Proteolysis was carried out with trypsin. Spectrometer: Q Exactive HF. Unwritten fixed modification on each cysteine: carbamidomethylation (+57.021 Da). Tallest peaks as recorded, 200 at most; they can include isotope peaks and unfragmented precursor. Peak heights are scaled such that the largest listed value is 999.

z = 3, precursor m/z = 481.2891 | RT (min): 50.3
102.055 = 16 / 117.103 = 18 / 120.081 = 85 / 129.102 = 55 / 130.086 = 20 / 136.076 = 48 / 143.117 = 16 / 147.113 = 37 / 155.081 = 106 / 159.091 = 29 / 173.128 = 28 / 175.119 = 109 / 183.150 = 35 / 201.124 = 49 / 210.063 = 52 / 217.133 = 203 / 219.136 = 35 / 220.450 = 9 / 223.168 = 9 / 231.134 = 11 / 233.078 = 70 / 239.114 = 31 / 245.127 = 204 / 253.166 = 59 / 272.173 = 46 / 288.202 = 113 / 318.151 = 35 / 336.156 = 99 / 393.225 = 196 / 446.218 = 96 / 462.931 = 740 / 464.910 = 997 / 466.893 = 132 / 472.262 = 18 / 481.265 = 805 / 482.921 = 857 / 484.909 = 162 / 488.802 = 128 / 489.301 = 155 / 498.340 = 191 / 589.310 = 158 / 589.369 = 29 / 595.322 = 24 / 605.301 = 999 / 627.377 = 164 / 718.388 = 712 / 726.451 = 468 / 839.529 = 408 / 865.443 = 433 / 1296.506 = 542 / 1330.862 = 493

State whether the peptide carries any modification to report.
None.

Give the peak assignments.
m/z 175.119: y1 +R
m/z 288.202: y2 +I
m/z 498.340: y4 +PL
m/z 627.377: y5 +E
m/z 726.451: y6 +V
m/z 839.529: y7 +L
m/z 488.802: y8 2+ +H
m/z 155.081: b2 +GP
m/z 102.055: E immonium
m/z 489.301: y8 2+ isotope

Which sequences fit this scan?
- GPLPTHLVEPLIR: 99%